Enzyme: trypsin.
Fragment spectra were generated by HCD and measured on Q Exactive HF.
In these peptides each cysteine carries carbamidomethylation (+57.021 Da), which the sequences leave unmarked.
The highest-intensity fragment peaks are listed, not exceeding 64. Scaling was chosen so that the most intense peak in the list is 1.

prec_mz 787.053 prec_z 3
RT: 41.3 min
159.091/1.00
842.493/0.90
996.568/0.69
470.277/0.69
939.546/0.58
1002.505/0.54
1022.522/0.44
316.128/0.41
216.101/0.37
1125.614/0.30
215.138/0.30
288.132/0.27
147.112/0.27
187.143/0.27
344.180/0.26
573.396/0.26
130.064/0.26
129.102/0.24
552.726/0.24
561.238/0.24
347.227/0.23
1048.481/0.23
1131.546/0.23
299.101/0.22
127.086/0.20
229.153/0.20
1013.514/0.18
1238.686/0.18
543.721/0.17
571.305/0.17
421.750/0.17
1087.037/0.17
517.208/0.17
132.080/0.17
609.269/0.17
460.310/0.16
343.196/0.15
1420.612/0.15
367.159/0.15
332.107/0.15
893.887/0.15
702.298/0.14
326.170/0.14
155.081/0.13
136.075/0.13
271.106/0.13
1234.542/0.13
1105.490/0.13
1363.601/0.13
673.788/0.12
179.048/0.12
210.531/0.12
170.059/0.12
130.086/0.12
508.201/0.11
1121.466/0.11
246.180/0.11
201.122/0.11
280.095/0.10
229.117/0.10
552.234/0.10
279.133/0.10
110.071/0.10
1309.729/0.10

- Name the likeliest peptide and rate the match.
  WESNTGHHTALEGPPGDILTVK (confidence 90%)

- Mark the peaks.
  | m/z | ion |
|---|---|
| 110.07 | imm. H |
| 127.09 | internal GP-28 |
| 129.10 | y1-18 |
| 130.09 | y1-17 |
| 147.11 | y1 |
| 155.08 | internal GP |
| 159.09 | imm. W |
| 187.14 | internal LT-28 |
| 201.12 | internal TV |
| 215.14 | internal LT |
| 229.12 | internal DI |
| 229.15 | y2-17 |
| 246.18 | y2 |
| 288.13 | a2 |
| 316.13 | b2 |
| 347.23 | y3 |
| 367.16 | internal PPGD |
| 421.75 | y8^2 |
| 460.31 | y4 |
| 470.28 | y9^2 |
| 552.23 | b10-18^2 |
| 552.73 | b10-17^2 |
| 561.24 | b10^2 |
| 573.40 | y5 |
| 609.27 | b11-17^2 |
| 673.79 | b12-17^2 |
| 702.30 | b13-17^2 |
| 842.49 | y8 |
| 893.89 | b17^2 |
| 939.55 | y9 |
| 996.57 | y10 |
| 1013.51 | y20-18^2 |
| 1022.52 | y20^2 |
| 1048.48 | b20-18^2 |
| 1087.04 | y21^2 |
| 1121.47 | b10 |
| 1125.61 | y11 |
| 1234.54 | b11 |
| 1238.69 | y12 |
| 1309.73 | y13 |
| 1363.60 | b12 |
| 1420.61 | b13 |

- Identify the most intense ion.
  It is imm. W at m/z 159.091: the immonium ion of tryptophan.

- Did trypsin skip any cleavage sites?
  The peptide contains none.

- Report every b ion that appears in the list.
  b2, b10, b11, b12, b13 and b17.

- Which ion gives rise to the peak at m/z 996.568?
  m/z 996.568 is due to y10, that is, the last 10 residues (GPPGDILTVK), charge 1+.